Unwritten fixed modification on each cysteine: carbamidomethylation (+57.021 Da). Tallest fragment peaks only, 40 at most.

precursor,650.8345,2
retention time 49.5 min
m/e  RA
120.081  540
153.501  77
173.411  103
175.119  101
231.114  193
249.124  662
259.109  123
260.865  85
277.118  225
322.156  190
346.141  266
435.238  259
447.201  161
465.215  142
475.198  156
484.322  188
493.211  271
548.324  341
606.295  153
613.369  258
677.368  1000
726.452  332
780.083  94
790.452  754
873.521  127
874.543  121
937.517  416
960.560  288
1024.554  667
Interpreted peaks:
175.119	y1 +R
322.156	y2 +M[+15.9949]
435.238	y3 +L
548.324	y4 +L
677.368	y5 +E
790.452	y6 +L
937.517	y7 +F
1024.554	y8 +S
277.118	b2 +EF
484.322	y4-CH4SO
613.369	y5-CH4SO
726.452	y6-CH4SO
873.521	y7-CH4SO
259.109	b2-H2O
346.141	b3-H2O
493.211	b4-H2O
606.295	b5-H2O
249.124	a2
120.081	imm F
First choice: EFSFLELLM[+15.9949]R
Chance of being right: 0.99
Precursor mass error: +0.9 ppm | Species: Ferrimicrobium acidiphilum

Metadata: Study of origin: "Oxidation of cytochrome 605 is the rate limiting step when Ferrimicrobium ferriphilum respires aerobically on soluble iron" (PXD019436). The biological material was derived from Ferrimicrobium acidiphilum DSM 19497. Cleavage enzyme: trypsin. The fragmentation method was HCD, and the measurements were made on Orbitrap Fusion.